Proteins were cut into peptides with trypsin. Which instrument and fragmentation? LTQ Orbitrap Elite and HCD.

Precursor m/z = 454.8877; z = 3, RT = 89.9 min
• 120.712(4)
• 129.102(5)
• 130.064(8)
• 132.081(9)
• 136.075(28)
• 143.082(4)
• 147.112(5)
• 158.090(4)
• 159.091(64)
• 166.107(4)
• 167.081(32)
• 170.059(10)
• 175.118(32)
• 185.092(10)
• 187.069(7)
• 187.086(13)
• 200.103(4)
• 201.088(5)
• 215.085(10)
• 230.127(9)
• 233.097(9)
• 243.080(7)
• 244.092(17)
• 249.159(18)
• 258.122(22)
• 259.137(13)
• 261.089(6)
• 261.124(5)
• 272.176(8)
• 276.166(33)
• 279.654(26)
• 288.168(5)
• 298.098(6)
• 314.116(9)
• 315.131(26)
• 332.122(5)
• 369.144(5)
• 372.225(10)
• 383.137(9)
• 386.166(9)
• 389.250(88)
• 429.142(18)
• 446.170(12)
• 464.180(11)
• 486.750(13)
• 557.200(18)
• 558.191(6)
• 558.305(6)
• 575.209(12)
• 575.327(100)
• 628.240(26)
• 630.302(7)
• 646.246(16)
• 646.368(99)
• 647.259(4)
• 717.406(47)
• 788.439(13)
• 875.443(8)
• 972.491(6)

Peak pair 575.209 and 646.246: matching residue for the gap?
They sit 71.037 apart, and that matches alanine (A) (residue mass 71.037).

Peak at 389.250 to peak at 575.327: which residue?
The gap equals 186.077 and corresponds to tryptophan (W), which has a residue mass of 186.079.

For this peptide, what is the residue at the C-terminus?
Residue: arginine (R).

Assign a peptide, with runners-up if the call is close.
1. EMADQAAAWLTR [0.99]

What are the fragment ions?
[(175.118, "y1+"), (276.166, "y2+"), (389.250, "y3+"), (575.327, "y4+"), (288.168, "y4++"), (646.368, "y5+"), (717.406, "y6+"), (788.439, "y7+"), (261.089, "b2+"), (332.122, "b3+"), (575.209, "b5+"), (646.246, "b6+"), (158.090, "y1-NH3+"), (259.137, "y2-NH3+"), (372.225, "y3-NH3+"), (558.305, "y4-NH3+"), (279.654, "y4-NH3++"), (243.080, "b2-H2O+"), (314.116, "b3-H2O+"), (429.142, "b4-H2O+"), (557.200, "b5-H2O+"), (558.191, "b5-NH3+"), (628.240, "b6-H2O+"), (233.097, "a2+"), (143.082, "AA internal"), (187.069, "AD internal"), (200.103, "QA internal"), (230.127, "AW-CO internal"), (244.092, "DQ internal"), (258.122, "AW internal"), (315.131, "ADQ internal"), (386.166, "ADQA internal"), (446.170, "MADQ internal"), (159.091, "Imm-W")]

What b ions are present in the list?
b2, b3, b5 and b6.

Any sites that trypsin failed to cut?
No.

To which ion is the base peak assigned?
m/z 575.327 is identified as y4+, representing the last 4 residues (WLTR), charge 1+.